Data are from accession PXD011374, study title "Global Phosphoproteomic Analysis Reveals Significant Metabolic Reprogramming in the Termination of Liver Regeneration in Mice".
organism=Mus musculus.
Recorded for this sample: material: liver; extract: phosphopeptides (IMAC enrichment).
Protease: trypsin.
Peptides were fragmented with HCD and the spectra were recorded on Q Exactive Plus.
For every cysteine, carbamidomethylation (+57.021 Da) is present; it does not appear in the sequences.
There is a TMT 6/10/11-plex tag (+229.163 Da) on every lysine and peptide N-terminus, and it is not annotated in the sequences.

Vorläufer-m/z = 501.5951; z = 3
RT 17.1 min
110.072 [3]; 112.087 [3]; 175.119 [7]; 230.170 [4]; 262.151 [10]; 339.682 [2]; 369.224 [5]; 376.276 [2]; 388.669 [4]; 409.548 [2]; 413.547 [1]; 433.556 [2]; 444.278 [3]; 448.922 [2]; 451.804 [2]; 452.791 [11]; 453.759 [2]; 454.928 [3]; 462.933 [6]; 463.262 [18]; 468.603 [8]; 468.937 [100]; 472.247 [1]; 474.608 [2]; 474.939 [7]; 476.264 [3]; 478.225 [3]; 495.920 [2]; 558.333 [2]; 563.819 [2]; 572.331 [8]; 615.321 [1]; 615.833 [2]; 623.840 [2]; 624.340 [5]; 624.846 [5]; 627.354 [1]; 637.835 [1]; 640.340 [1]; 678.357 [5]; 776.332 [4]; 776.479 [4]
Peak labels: y1 +R = 175.12 | y2 +S = 262.15 | y4 +SE = 478.23 | b6-H3PO4^2 = 572.33 | p-H3PO4^3 = 468.94 | p-NH3^3 = 495.92 | imm. R-NH3 = 112.09 | whole tag = 230.17
First choice: KS[Phospho]RDSESR, probability 85% / KSRDS[Phospho]ESR, probability 5%
Too few site-determining ions to place the modification firmly.
PTMs: phosphorylation on S2 | Chemical formula: C52[13C]8H106N17[15N]2O23P | Calculated mass: 1501.7656 Da | Mass error: -1.4 ppm | Share of listed intensity explained: 52% | Bonds covered: 3 of 7 | Protein match: Scaffold attachment factor B1 (Safb, D3YXK2) | Residues: 635-642 | Species: Mus musculus | Observed mass: 1501.763 Da